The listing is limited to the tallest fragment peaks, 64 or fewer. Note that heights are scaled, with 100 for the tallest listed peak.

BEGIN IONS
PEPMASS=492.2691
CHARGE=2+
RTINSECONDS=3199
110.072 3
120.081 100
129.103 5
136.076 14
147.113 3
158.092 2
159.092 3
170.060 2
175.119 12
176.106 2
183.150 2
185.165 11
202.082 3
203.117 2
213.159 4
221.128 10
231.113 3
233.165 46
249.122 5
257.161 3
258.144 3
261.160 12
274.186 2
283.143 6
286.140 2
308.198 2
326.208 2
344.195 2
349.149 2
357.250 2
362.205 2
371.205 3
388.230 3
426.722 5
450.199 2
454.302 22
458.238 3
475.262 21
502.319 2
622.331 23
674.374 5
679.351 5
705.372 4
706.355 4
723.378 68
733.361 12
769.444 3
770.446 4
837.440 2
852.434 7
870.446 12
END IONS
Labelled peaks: 175.119 y1+ +R, 274.186 y2+ +V, 388.230 y3+ +N, 475.262 y4+ +S, 622.331 y5+ +F, 723.378 y6+ +T, 870.446 y7+ +F, 261.160 b2+ +LF, 362.205 b3+ +T, 158.092 y1-NH3+, 257.161 y2-NH3+, 371.205 y3-NH3+, 458.238 y4-NH3+, 705.372 y6-H2O+, 706.355 y6-NH3+, 852.434 y7-H2O+, 426.722 y7-H2O++, 344.195 b3-H2O+, 233.165 a2+, 202.082 int. SN, 221.128 int. FT-CO, 231.113 int. FT-H2O, 249.122 int. FT, 349.149 int. FSN, 450.199 int. TFSN, 120.081 Imm-F
Candidate sequences:
#1 LFTFSNVR (firm, 99%)
Matched intensity: 75%
Cleavages seen: 7 of 7
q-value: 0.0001
From protein: Exosome complex component 10 homolog (Rrp6, Q9VFF3)
Position in protein: 888-895
Residues the ladder does not order: none

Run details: Sampled organism(s): Drosophila melanogaster. The proteins were cleaved with trypsin. The instrument was Q Exactive, and the fragmentation method was HCD.